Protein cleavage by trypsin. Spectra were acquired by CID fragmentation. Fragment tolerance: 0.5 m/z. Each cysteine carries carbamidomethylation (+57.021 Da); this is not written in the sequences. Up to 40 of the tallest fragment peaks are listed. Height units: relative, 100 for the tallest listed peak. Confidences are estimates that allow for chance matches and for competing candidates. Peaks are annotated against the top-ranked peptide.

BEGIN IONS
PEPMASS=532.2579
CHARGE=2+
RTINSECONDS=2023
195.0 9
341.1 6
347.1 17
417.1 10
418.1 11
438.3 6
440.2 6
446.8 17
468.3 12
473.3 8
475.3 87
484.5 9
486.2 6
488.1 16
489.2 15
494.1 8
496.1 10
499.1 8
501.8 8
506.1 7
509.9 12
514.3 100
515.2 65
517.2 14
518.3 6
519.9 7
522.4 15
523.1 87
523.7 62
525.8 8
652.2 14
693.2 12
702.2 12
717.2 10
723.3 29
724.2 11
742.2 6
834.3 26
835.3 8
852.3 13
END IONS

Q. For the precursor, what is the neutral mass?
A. 1062.501 Da, obtained as 2 × (m/z − 1.00728).

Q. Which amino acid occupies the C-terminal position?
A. K, that is, lysine.

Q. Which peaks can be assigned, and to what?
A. 195.0: b2-NH3, 341.1: b3, 347.1: y3, 418.1: y4, 475.3: y9²⁺, 489.2: y5, 523.1: prec-H2O²⁺, 652.2: y6, 717.2: b7, 723.3: y7, 724.2: y7 M+1, 834.3: y8-H2O, 852.3: y8

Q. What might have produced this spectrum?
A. NPEAM[+31.9898]AASLK - very likely

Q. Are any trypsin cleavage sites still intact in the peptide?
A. There are none.

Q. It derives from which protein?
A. Acetyl-coenzyme A carboxylase carboxyl transferase subunit alpha (accA, P0ABD6), residues 278 to 287.

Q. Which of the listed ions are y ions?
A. y3, y4, y5, y6, y7, y8 and y9.